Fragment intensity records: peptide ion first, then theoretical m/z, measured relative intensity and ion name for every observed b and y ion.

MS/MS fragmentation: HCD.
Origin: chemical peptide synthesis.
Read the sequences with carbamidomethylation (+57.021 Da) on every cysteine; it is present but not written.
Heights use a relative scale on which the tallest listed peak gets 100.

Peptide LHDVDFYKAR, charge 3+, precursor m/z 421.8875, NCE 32
175.119 | 26 "y1+"
187.629 | 5 "y3++"
246.156 | 47 "y2+"
251.150 | 46 "b2+"
269.161 | 14 "y4++"
342.695 | 36 "y5++"
366.177 | 15 "b3+"
374.251 | 100 "y3+"
400.208 | 15 "y6++"
449.743 | 9 "y7++"
465.246 | 5 "b4+"
507.256 | 21 "y8++"
537.314 | 62 "y4+"
575.786 | 19 "y9++"
580.273 | 18 "b5+"
684.383 | 26 "y5+"
727.341 | 6 "b6+"
799.410 | 38 "y6+"
898.478 | 8 "y7+"
1013.505 | 10 "y8+"

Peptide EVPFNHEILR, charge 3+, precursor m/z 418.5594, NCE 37
175.119 | 100 "y1+"
229.118 | 3 "b2+"
288.203 | 23 "y2+"
334.198 | 36 "y5++"
391.219 | 15 "y6++"
401.287 | 42 "y3+"
464.754 | 13 "y7++"
513.280 | 9 "y8++"
530.330 | 52 "y4+"
667.389 | 49 "y5+"
781.432 | 46 "y6+"
928.500 | 28 "y7+"

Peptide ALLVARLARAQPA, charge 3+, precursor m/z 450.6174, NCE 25
185.128 | 11 "b2+"
187.108 | 3 "y2+"
298.213 | 2 "b3+"
477.286 | 5 "y9++"
526.820 | 24 "y10++"
582.372 | 9 "b11++"
583.362 | 100 "y11++"
639.904 | 6 "y12++"

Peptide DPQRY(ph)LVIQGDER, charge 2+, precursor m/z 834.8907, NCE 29
175.119 | 2 "y1+"
304.162 | 15 "y2+"
476.210 | 2 "y4+"
604.269 | 3 "y5+"
664.822 | 1 "y10++"
717.353 | 3 "y6+"
777.377 | 100 "y12++"
816.421 | 1 "y7+"
952.429 | 1 "b7+"
1065.513 | 2 "b8+"
1250.593 | 5 "b10+"
1365.620 | 3 "b11+"